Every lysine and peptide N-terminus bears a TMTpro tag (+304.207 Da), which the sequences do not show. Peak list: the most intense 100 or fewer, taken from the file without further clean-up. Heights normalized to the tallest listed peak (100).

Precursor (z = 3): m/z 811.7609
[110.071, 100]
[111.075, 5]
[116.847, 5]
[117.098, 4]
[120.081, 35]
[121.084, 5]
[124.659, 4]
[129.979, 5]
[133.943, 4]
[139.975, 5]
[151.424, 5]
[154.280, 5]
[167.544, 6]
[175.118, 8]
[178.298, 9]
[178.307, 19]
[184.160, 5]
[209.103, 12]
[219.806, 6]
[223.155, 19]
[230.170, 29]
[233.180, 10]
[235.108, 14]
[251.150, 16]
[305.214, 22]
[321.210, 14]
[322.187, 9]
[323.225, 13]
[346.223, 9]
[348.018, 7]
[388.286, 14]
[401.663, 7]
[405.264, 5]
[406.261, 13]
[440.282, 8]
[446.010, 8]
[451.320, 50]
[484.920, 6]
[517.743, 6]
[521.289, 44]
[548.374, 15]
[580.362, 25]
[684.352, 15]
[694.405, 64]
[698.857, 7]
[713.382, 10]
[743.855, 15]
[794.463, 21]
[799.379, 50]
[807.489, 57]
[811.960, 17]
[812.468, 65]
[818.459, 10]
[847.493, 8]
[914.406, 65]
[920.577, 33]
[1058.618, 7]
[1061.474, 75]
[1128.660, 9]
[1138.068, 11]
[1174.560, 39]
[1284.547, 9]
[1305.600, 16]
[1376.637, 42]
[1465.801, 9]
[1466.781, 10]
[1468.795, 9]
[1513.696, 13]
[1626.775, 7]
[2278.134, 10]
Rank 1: TDYDN[Deamidated]FLMAHLINEK
Confidence: 99%
Modifications: deamidation on N5
Matched intensity: 64%
Order taken from the database: none
Identified fragments:
110.07,immonium H
111.08,immonium H+i
120.08,immonium F
121.08,immonium F+i
209.10,int(AH)
223.16,int(HL-CO)
251.15,int(HL)
305.21,whole tag
322.19,int(AHL)
406.26,b1
451.32,y1
521.29,b2
580.36,y2
684.35,b3
694.41,y3
799.38,b4
807.49,y4
914.41,b5
920.58,y5
1061.47,b6
1128.66,y7
1174.56,b7
1305.60,b8
1376.64,b9
1513.70,b10
1626.78,b11

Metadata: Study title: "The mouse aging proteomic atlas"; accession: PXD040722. organism=Mus musculus. Conditions of this sample: strain: C57BL/6J; genotype: wild type; mixed in run: ages 6, 15, 24 and 30 months. Protease: trypsin. The instrument in this experiment was Orbitrap Fusion Lumos.